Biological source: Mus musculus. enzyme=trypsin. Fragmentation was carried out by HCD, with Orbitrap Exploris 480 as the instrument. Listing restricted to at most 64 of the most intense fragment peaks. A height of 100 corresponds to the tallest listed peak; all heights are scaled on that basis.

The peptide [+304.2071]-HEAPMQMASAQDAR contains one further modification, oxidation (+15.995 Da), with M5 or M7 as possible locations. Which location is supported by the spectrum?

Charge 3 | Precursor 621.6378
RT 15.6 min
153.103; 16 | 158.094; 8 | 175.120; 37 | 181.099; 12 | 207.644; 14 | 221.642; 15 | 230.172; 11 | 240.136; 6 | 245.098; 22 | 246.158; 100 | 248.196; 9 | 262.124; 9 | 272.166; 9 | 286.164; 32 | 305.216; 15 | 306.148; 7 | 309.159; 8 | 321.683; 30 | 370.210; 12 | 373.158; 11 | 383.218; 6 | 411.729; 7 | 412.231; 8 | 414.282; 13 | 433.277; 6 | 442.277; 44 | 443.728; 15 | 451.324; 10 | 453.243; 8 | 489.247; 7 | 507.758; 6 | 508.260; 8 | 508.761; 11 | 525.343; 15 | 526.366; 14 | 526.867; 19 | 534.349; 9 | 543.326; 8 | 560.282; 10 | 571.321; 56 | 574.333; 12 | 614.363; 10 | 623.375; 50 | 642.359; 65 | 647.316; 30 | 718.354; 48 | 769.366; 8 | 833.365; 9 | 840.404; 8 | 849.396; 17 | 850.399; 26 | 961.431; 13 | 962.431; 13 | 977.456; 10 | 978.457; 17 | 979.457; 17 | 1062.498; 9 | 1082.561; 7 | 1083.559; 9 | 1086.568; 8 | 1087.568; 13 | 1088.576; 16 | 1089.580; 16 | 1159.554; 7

Localized to M5: [+304.2071]-HEAPM[+15.9949]QMASAQDAR. ion(s): b5++ at 443.728, y8 at 849.396 and y9 at 977.456 | fits: M5 | does not fit: M7.

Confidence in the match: almost certain
Peak labels:
- y2, 246.158
- b3, 642.359
- b2, 571.321
- y7, 718.354
- b1, 442.277
- y1, 175.120
- b2++, 286.164
- b3++, 321.683
- y6, 647.316
- int(PM[+15.9949]), 245.098
- y8, 849.396
- b5++, 443.728
- intact tag, 305.216
- b1++, 221.642
- a1, 414.282
- b4++, 370.210
- y3++, 181.099
- int(PM[+15.9949]Q), 373.158
- a3, 614.363
- y5, 560.282
- y9, 977.456
- a2, 543.326
- y1-NH3, 158.094
- y4, 489.247
- b6++, 507.758